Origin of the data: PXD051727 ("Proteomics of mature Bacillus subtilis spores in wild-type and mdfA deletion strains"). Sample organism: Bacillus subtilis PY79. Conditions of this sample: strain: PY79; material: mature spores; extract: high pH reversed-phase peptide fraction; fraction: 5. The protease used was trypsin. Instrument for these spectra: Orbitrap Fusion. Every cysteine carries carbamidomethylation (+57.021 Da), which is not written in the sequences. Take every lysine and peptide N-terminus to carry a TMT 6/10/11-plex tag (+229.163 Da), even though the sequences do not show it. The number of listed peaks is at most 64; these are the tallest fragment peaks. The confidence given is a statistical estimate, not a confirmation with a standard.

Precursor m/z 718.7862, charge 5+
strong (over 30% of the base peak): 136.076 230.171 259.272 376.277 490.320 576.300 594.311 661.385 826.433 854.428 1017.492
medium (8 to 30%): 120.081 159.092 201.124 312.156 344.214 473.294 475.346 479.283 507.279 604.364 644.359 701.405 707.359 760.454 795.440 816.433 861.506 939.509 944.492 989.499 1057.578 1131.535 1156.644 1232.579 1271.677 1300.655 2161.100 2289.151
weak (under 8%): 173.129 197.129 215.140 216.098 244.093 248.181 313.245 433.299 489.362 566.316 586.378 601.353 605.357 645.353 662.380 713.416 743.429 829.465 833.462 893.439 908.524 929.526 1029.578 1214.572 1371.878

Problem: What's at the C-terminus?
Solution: Lysine, symbol K.

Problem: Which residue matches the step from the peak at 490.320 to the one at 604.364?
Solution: Measured gap 114.044 versus residue mass 114.043: a match to asparagine (N).

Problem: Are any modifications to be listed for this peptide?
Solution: Nope.

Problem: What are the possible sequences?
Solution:
1. NYSPYYNTIDDLKDQIVDLTVGNNK, 0.99

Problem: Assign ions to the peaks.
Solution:
imm(Y) 136.076
int TV-CO 173.129
int TI-H2O 197.129
int TV 201.124
int TI 215.140
int NT 216.098
cleaved tag 230.171
int DQ 244.093
b1+ 344.214
y1+ 376.277
y2-NH3+ 473.294
a2+ 479.283
y2+ 490.320
b2+ 507.279
a3+ 566.316
b3-H2O+ 576.300
int DLK 586.378
b3+ 594.311
int KDQ 601.353
y3+ 604.364
y4-NH3+ 644.359
y4+ 661.385
int DDLK 701.405
y5-NH3+ 743.429
y5+ 760.454
a5+ 826.433
b5+ 854.428
y6+ 861.506
a6+ 989.499
b6+ 1017.492
b7+ 1131.535
b8-H2O+ 1214.572
b8+ 1232.579
b14+ 2161.100
b15+ 2289.151